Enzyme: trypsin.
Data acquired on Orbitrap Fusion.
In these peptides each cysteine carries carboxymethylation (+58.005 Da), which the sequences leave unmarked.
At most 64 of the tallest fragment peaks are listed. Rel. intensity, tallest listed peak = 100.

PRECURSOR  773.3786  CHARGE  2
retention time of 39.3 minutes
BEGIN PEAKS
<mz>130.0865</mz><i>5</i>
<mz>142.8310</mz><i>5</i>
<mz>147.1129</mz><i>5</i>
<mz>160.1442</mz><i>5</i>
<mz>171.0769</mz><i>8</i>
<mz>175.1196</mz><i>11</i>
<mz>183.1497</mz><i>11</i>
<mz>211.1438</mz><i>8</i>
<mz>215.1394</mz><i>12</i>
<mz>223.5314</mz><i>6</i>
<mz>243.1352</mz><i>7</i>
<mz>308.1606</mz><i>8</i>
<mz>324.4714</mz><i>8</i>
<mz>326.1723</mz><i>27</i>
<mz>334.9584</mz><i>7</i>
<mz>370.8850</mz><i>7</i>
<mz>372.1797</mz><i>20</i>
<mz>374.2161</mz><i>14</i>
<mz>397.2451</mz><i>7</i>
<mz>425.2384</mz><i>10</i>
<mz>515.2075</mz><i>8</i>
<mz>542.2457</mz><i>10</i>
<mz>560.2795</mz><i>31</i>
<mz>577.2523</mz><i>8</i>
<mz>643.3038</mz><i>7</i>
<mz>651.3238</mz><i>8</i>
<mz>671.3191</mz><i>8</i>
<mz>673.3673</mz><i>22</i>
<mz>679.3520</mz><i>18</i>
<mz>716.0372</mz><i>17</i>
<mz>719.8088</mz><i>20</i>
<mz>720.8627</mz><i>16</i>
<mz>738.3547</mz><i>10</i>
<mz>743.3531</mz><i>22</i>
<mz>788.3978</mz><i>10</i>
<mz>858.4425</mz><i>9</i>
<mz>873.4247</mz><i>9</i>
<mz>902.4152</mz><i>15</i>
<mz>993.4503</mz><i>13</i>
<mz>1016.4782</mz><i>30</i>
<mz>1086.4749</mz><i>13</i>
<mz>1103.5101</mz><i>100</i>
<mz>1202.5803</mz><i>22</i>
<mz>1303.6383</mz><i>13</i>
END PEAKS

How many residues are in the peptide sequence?
15 residues long.

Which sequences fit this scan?
ELTVSNNDIGEAGAR
Certainty: secure

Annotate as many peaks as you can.
175.1196 [y1], 215.1394 [a2], 243.1352 [b2], 326.1723 [b3-H2O], 374.2161 [y4], 425.2384 [b4-H2O], 560.2795 [y6], 673.3673 [y7], 788.3978 [y8], 1016.4782 [y10], 1086.4749 [y11-NH3], 1103.5101 [y11], 1202.5803 [y12], 1303.6383 [y13]

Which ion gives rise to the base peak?
The m/z 1103.5101 peak is y11, meaning the last 11 residues (SNNDIGEAGAR), charge 1+.

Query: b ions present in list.
b2.

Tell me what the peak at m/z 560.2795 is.
The ion y6 accounts for m/z 560.2795: the last 6 residues (GEAGAR), charge 1+.

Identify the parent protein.
Ribonuclease inhibitor (RNH1, P10775), residues 169 to 183; the same sequence is also encoded elsewhere (other genes: 14).